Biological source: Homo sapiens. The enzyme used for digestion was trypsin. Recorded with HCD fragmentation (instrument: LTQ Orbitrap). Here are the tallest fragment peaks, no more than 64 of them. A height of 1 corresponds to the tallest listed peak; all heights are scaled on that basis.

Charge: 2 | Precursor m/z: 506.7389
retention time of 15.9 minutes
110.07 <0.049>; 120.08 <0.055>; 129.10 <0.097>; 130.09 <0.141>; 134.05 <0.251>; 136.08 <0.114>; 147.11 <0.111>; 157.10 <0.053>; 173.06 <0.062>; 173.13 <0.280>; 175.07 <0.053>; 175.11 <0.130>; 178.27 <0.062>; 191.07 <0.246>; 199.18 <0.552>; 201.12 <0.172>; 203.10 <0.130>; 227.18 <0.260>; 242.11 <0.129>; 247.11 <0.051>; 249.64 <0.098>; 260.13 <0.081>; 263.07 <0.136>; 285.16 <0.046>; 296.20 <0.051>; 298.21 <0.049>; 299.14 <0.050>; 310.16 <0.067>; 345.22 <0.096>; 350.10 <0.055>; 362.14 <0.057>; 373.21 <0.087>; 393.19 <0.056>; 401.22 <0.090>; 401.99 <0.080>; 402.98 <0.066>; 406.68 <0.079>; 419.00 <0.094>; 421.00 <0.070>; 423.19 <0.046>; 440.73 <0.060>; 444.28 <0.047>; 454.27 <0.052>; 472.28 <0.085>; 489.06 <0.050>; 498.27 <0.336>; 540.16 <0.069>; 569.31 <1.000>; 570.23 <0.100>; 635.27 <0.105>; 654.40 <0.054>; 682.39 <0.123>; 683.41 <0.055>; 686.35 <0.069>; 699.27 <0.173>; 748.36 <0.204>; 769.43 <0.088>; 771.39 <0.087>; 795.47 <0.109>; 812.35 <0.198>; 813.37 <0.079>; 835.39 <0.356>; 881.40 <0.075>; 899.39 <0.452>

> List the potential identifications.
ISLEM[Oxidation]M[Oxidation]EK (confident)

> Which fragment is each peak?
{"y1": 147.11, "y3": 423.19, "y4": 570.23, "y5": 699.27, "y6": 812.35, "y6^2+": 406.68, "y7": 899.39, "b2": 201.12, "y1-H2O": 129.10, "y1-NH3": 130.09, "y5-CH4SO": 635.27, "y6-CH4SO": 748.36, "y7-CH4SO": 835.39, "b3-H2O": 296.20, "a2": 173.13}

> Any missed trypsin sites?
The peptide contains none.

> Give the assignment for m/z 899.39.
m/z 899.39 is due to y7, that is, the last 7 residues (SLEMMEK), charge 1+.

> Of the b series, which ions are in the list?
b2.